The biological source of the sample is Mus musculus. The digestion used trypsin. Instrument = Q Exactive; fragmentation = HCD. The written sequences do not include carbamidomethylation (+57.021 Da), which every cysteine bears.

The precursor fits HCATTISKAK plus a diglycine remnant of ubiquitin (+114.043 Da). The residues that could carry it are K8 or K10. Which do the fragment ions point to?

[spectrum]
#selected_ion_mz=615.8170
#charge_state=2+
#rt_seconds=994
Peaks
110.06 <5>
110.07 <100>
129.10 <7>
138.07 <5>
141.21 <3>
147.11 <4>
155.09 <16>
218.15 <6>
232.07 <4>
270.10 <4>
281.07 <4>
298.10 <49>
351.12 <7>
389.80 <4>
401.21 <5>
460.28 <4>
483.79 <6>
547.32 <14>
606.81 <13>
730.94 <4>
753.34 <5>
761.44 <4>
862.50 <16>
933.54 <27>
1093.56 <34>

Compatible with y1 at 147.11 and y2 at 218.15: K8. Not compatible: K10. Site assignment: K8 (HCATTISK[+114.0429]AK).

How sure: 0.99
Annotated peaks: 110.07 (Imm-H), 129.10 (y1-H2O), 147.11 (y1), 218.15 (y2), 232.07 (internal-CA), 270.10 (a2), 298.10 (b2), 351.12 (b3-H2O), 401.21 (internal-SK[+114.0429]A), 460.28 (y3), 547.32 (y4), 606.81 (precursor-H2O(2+)), 753.34 (b7-H2O), 761.44 (y6), 862.50 (y7), 933.54 (y8), 1093.56 (y9)